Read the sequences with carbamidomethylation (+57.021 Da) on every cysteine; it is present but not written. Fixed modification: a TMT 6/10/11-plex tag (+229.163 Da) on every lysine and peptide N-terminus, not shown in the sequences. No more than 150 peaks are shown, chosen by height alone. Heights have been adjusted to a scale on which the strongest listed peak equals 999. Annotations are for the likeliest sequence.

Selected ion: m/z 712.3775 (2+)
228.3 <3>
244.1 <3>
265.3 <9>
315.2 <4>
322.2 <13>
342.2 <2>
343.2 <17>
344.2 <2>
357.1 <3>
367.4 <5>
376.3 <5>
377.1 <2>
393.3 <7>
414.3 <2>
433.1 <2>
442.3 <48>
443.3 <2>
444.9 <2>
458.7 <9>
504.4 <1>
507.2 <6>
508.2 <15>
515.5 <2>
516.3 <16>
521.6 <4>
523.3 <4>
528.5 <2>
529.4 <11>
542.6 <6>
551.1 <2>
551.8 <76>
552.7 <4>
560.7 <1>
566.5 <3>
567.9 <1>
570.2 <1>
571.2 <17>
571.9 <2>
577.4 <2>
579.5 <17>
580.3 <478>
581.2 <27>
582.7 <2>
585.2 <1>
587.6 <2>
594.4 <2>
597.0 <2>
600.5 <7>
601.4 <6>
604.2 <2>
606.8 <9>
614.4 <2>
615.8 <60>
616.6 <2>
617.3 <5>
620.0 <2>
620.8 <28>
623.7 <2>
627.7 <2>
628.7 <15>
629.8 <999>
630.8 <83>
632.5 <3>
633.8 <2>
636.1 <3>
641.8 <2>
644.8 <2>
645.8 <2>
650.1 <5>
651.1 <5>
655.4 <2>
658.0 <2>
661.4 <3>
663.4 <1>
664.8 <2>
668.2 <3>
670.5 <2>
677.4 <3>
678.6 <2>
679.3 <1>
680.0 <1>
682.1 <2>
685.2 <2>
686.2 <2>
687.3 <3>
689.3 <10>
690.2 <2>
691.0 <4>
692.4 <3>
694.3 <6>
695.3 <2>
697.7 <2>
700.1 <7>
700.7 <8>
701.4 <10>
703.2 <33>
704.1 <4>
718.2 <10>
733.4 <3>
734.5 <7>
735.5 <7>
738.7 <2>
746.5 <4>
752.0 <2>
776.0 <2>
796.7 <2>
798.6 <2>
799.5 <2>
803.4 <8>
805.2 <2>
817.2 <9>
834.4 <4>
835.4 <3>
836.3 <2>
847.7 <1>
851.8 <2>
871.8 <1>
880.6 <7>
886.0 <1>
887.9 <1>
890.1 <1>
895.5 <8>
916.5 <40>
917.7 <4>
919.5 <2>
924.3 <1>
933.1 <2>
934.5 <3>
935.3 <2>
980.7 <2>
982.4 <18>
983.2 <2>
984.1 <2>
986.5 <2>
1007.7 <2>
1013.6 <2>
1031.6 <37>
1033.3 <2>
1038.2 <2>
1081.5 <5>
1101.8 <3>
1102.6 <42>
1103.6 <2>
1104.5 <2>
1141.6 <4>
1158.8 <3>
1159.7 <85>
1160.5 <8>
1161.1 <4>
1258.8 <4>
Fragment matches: 442.3: b2, 443.3: b2+i, 703.2: parent-18(2+), 916.5: b7, 1031.6: b8, 1102.6: b9, 1103.6: b9+i, 1159.7: b10, 1160.5: b10+i
Top hit: LVSCGGLDAGVF
ID confidence: good
Modifications: only the fixed ones; Precursor error: +1.7 ppm; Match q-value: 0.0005; Precursor neutral mass: 1422.740 Da

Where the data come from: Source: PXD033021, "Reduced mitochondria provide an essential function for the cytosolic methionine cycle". The sample was prepared from Paratrimastix pyriformis. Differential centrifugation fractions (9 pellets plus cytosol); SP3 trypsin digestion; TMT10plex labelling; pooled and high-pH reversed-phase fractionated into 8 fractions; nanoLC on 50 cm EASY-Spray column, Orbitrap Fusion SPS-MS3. The sample: material: cells; tmt channels: differential centrifugation subcellular fractions (LOPIT). Digested with trypsin. Fragmentation: CID; instrument: Orbitrap Fusion. Low-resolution MS/MS; allow 0.5 m/z on fragment masses.